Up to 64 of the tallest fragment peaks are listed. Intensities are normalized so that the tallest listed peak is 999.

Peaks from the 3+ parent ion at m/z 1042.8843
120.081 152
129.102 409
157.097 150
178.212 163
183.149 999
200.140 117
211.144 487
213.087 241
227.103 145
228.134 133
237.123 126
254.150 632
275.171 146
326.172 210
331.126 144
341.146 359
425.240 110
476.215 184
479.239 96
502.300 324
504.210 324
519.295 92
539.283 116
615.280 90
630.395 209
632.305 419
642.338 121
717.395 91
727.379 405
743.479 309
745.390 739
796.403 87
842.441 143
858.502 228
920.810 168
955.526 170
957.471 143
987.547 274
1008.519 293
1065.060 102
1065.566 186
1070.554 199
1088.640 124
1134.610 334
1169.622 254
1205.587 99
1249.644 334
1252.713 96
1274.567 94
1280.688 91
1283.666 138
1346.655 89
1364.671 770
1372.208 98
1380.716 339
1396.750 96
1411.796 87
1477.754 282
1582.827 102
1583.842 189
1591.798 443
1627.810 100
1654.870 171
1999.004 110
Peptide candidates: no confident match
Observed mass: 3125.631 Da

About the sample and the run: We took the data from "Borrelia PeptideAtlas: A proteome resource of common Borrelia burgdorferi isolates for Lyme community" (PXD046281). Sampled organism(s): Borreliella burgdorferi. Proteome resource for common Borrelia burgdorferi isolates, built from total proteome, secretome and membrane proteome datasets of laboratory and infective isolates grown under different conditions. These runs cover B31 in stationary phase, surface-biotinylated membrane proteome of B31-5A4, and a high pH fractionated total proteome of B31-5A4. Recorded for this sample: run type: fraction series; strain: B31-5A4; extract: total proteome, high pH reversed-phase fractionation; fraction: fraction 6.